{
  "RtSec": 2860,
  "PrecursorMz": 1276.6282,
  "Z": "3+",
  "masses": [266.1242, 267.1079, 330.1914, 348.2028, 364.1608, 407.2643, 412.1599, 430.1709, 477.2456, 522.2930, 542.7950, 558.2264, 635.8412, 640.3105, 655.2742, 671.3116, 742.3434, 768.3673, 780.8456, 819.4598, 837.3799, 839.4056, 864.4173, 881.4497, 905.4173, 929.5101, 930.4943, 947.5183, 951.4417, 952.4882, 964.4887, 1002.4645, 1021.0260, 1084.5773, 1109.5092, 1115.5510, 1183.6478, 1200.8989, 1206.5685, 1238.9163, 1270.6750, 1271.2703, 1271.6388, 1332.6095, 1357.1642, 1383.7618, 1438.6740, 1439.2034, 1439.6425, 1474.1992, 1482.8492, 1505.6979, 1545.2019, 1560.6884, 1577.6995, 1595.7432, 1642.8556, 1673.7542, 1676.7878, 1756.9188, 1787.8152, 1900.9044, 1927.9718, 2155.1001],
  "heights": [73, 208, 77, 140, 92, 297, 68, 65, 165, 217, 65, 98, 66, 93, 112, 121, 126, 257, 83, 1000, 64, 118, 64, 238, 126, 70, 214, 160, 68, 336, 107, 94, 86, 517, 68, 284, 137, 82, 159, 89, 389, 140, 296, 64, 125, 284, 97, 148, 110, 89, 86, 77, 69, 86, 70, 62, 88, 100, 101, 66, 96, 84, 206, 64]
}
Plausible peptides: {"IPHEYQLAYGC[Carbamidomethyl]NNLNLGNNC[Carbamidomethyl]VLSVHQPTVDFIK": "99%"}
Molecular formula: C169H259N47O51S2
Monoisotopic mass: 3826.8559 Da
Precursor error: +1.8 ppm
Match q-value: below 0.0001
Observed mass: 3826.863 Da
Peak annotations:
407.26 y3
522.29 y4
819.46 y7
947.52 y8
1084.58 y9
542.80 y9++
1183.65 y10
1270.68 y11
635.84 y11++
1383.76 y12
1482.85 y13
1642.86 y14
1756.92 y15
1927.97 y17
964.49 y17++
1021.03 y18++
2155.10 y19
1357.16 y24++
1438.67 y25++
1474.20 y26++
348.20 b3
477.25 b4
640.31 b5
768.37 b6
881.45 b7
952.49 b8
1115.55 b9
1332.61 b11
1560.69 b13
780.85 b13++
1673.75 b14
837.38 b14++
1787.82 b15
1900.90 b16
929.51 y8-H2O
930.49 y8-NH3
330.19 b3-H2O
864.42 b7-NH3
1545.20 b27-NH3++
1595.74 b28-NH3++
266.12 internal HQ
267.11 internal HE
364.16 internal PHE
412.16 internal HEY-H2O
430.17 internal HEY
558.23 internal HEYQ

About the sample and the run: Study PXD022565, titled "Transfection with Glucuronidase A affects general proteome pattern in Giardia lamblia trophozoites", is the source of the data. Sample origin: Giardia duodenalis assemblage B. Experimental condition: strain: WBC6; material: trophozoites; genotype: wild type (untransfected); medium: modified TYI-S-33. The enzyme used for digestion was trypsin. The fragmentation method was HCD, and the measurements were made on Q Exactive HF.